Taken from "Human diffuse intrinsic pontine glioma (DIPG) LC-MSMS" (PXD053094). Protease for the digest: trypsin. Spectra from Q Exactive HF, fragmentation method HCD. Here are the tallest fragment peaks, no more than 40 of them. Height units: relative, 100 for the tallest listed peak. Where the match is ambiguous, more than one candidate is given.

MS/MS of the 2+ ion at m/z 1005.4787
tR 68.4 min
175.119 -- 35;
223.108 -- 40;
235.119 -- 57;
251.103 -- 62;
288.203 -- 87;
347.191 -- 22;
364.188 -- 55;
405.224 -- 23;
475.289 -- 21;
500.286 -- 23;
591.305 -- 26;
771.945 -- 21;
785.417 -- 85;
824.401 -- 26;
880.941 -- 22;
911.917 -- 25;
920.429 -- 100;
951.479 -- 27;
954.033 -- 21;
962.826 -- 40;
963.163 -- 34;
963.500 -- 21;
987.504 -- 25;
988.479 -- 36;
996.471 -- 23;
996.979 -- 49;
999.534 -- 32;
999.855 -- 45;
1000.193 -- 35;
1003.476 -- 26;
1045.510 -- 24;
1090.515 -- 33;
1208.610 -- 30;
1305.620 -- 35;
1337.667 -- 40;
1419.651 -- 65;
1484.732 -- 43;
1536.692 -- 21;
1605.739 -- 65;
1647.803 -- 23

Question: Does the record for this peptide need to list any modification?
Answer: No.

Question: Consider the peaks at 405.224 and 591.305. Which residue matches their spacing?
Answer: gap=186.081; residue=tryptophan (W); residue mass=186.079

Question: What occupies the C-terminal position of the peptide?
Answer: It is arginine (R).

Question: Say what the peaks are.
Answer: 175.119 y1 | 288.203 y2 | 500.286 y4 | 785.417 y7 | 1003.476 y9 | 1090.515 y10 | 1305.620 y12 | 1419.651 y13 | 1605.739 y14 | 405.224 b4 | 591.305 b5 | 920.429 b8 | 911.917 y16-NH3++ | 996.471 precursor-H2O++ | 996.979 precursor-NH3++ | 235.119 int(PH)

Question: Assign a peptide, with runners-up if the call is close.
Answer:
* GLPHWNSQSSMPSTPDLR - confident, 99%

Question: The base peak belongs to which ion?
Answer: That's b8 at m/z 920.429, in other words the first 8 residues (GLPHWNSQ), charge 1+.

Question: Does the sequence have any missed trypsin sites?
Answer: It has none.